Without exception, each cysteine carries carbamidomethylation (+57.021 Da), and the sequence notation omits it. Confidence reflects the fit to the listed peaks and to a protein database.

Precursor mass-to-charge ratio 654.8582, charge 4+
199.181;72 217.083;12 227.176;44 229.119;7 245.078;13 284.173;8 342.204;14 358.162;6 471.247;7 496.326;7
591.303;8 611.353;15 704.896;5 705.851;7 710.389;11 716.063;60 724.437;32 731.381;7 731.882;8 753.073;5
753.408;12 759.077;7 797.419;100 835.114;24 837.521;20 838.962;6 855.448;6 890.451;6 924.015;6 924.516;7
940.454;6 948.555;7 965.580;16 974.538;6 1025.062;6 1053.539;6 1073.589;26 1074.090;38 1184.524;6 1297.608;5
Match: ILDEPTTGLHFADIQQLLDVLHK (almost certain)
Formula: C119H190N30O36 | Theoretical neutral mass: 2615.3959 Da | Mass error: +3.0 ppm | Cleavages seen: 15 of 22 | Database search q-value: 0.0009 | Measured neutral mass: 2615.404 Da | Cleavage: one end was not made by the enzyme
Fragment assignments: {"199.18": "a2", "217.08": "int. DE-CO", "227.18": "b2", "229.12": "int. LD", "245.08": "int. DE", "284.17": "y2", "342.20": "b3", "358.16": "int. LDE", "471.25": "b4", "496.33": "y4", "611.35": "y5", "705.85": "b13²⁺", "716.06": "y19³⁺", "724.44": "y6", "759.08": "y20³⁺", "797.42": "y21³⁺", "835.11": "y22³⁺", "837.52": "y7", "838.96": "y14²⁺", "890.45": "b16²⁺", "924.02": "y16²⁺", "924.52": "y16²⁺ M+1", "948.56": "y8-NH3", "965.58": "y8", "974.54": "y17²⁺", "1025.06": "y18²⁺", "1073.59": "y19²⁺", "1074.09": "y19²⁺ M+1"}

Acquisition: This sample is of Escherichia coli origin. Sample conditions: fraction: peptide SEC fraction 7. Digestion was done with trypsin. How were the spectra acquired? On Orbitrap Fusion Lumos, using HCD.